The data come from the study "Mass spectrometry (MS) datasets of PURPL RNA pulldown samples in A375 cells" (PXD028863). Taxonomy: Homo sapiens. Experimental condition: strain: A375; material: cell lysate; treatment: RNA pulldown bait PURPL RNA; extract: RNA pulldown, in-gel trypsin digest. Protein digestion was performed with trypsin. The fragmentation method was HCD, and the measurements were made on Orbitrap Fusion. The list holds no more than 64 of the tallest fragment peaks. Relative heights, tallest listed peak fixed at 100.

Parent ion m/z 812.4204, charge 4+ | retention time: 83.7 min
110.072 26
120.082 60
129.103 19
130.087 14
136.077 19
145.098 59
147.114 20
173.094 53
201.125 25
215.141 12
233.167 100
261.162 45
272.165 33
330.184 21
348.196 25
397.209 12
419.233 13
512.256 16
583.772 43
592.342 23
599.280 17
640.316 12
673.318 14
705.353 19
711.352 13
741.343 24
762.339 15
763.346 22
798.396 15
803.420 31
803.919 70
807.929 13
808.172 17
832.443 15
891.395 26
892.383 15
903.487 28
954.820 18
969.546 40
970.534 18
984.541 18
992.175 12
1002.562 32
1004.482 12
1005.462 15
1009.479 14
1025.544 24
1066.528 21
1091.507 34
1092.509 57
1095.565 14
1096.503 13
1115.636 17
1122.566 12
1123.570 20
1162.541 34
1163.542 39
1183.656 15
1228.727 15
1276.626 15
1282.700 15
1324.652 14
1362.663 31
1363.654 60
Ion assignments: 147.114 -> y_1, 832.443 -> y_7, 903.487 -> y_8, 1002.562 -> y_9, 1115.636 -> y_10, 1228.727 -> y_11, 992.175 -> y_26 3+, 173.094 -> b_2, 272.165 -> b_3, 583.772 -> b_10 2+, 640.316 -> b_11 2+, 741.343 -> b_13 2+, 1009.479 -> b_18 2+, 673.318 -> b_18 3+, 1122.566 -> b_20 2+, 129.103 -> y_1-H2O, 130.087 -> y_1-NH3, 984.541 -> y_9-H2O, 145.098 -> a_2, 807.929 -> precursor-NH3 4+, 110.072 -> Imm-H, 136.077 -> Imm-Y
Proposed sequence: TAVIDHHNYDISDLGQHTLIVADTENLLK via the M+1 peak [leaning]; or TAVIDHHNYDISDLGQ[Deamidated]HTLIVADTENLLK [doubtful]
From protein: Dolichyl-diphosphooligosaccharide--protein glycosyltransferase 48 kDa subunit (DDOST, P39656); Measured neutral mass: 3245.652 Da (M+1 peak)